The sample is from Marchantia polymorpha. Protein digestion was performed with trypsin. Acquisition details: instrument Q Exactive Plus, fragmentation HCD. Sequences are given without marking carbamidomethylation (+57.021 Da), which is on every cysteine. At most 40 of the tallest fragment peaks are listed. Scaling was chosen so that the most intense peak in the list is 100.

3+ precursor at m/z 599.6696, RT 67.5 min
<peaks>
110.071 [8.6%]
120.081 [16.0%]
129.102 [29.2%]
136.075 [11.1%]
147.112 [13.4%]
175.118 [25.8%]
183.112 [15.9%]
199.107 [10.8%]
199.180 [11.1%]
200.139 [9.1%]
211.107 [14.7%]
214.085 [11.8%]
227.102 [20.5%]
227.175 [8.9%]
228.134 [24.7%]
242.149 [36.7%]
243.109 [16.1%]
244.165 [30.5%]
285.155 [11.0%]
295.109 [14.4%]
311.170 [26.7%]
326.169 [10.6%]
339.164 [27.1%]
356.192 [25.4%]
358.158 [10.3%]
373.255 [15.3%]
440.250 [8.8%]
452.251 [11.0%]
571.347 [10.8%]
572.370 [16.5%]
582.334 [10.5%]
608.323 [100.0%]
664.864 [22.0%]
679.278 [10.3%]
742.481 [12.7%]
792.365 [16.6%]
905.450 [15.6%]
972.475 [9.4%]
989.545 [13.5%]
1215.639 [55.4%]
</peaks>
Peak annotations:
y11++ 608.32
y11 1215.64
int. GAI 242.15
y2 244.17
y1-H2O 129.10
b4-NH3 339.16
b4 356.19
b2 228.13
y12++ 664.86
int. PE 227.10
y5 572.37
int. NGA 243.11
b2-NH3 211.11
y9 989.55
y1 147.11
y7 742.48
int. II-CO 199.18
b3 285.16
b5-NH3 452.25
int. PE-CO 199.11
a2 200.14
int. II 227.18
First choice: LNGAIIPESCGITVKPK
Estimated confidence: confident
Other candidates: none
Mods: only the fixed ones; Chemical formula: C79H137N21O24S; Calculated mass: 1795.9866 Da; Precursor error: +0.2 ppm; Share of listed intensity explained: 68%; Stretches of unproven order: L1-N2, P7-E8, S9-C10, G11-I12, T13-K15